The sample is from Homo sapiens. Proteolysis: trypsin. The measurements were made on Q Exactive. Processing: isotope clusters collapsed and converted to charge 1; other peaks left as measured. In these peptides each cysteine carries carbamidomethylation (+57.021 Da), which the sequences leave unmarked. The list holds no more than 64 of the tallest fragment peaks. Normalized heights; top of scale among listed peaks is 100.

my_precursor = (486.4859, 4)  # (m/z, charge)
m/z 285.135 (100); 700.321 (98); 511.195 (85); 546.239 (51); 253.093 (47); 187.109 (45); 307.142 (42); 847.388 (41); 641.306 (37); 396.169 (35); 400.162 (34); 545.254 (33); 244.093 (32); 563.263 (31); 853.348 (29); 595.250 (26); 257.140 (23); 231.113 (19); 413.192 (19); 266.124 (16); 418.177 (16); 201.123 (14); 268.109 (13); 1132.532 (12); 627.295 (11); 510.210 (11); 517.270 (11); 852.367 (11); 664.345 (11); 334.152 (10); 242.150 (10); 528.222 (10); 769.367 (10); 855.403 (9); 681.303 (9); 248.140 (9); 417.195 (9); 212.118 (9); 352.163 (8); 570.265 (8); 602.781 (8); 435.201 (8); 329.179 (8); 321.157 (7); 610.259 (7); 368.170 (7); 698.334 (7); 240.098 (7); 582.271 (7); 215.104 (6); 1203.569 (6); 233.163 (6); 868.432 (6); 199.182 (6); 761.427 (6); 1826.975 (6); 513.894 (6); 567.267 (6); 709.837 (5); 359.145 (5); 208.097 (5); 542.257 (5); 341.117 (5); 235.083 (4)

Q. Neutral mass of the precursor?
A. Neutral mass = 4 × (m/z − 1.00728) = 1941.914 Da.

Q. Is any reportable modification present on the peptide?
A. No reportable modification.

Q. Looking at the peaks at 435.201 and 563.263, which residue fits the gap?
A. Taking the difference yields 128.062, in agreement with glutamine (Q), residue mass 128.059.

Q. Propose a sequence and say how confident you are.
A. LQFHDVAGDIFHQQCK
Chance of being right: 0.99

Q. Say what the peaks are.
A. 242.150 b2 | 244.093 internal AGD | 307.142 y2 | 321.157 b5 2+ | 352.163 internal HDV | 400.162 internal FHD | 413.192 internal QFH | 417.195 y3-H2O | 418.177 y3-NH3 | 435.201 y3 | 528.222 internal QFHD | 545.254 y4-H2O | 546.239 y4-NH3 | 563.263 y4 | 641.306 b5 | 700.321 y5 | 847.388 y6 | 868.432 b8 | 1132.532 y9 | 1203.569 y10

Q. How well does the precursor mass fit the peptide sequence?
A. Error -0.6 ppm vs. calculated m/z 486.4862.

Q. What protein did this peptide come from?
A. Glucose-6-phosphate 1-dehydrogenase (G6PD, P11413), residues 371 to 386.